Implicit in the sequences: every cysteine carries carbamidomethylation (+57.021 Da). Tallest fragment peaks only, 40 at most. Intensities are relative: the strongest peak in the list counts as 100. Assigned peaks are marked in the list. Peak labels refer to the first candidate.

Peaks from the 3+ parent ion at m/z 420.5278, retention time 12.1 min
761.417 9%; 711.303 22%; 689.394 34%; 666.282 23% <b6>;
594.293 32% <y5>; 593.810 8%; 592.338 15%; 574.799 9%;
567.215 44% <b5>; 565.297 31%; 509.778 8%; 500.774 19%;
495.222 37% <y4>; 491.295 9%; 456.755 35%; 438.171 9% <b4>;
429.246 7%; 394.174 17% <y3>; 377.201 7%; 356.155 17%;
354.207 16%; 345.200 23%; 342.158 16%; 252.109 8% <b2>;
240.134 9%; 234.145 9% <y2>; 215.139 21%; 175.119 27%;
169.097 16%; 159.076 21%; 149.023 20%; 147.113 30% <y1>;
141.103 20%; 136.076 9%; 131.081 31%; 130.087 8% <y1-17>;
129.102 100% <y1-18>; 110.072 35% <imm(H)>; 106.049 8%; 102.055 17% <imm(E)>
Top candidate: NHADEVVTCSK
Match confidence: very strong, 99%
Modifications: only the fixed ones
Formula: C50H82N16O20S
Share of listed intensity explained: 44%
Cleavages seen: 8 of 10
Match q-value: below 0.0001
Neutral mass: 1258.562 Da
Order not fixed by the main ion series: N1-H2, A3-D4

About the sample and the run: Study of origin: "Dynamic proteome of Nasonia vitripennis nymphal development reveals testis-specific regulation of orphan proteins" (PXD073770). Biological source: Nasonia vitripennis. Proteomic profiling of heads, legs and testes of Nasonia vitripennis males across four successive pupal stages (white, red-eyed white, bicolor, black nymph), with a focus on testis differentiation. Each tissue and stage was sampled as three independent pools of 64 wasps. Proteolytic enzyme: trypsin. Mass spectrometer used: Q Exactive HF.